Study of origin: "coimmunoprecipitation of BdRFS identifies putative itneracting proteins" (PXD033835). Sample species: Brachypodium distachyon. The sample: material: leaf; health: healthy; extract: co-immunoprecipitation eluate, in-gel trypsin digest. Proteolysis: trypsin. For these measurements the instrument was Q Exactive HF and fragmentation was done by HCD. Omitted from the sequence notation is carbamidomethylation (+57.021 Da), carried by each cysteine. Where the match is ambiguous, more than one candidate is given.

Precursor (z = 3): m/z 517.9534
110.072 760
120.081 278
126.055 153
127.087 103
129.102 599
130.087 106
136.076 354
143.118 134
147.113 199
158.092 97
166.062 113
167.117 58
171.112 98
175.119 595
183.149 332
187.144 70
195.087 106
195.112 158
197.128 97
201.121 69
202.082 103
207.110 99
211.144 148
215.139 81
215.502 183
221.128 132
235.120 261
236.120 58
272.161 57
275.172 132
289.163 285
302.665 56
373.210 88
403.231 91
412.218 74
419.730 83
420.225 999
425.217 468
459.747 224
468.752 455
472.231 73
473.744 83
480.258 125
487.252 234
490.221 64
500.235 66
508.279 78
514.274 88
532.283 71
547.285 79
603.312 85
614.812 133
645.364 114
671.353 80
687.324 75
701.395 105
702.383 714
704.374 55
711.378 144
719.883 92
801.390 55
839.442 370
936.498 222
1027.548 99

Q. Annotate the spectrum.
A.
147.11: y1
275.17: y3
487.25: y5
1027.55: y10
514.27: y10 2+
614.81: y12 2+
671.35: y13 2+
719.88: y14 2+
480.26: y14 3+
211.14: b2
129.10: y1-H2O
130.09: y1-NH3
201.12: y2-NH3
508.28: b5-NH3
183.15: a2

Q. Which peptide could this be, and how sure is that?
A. IPISNPSDKLPDGAK
Chance of being right: 99%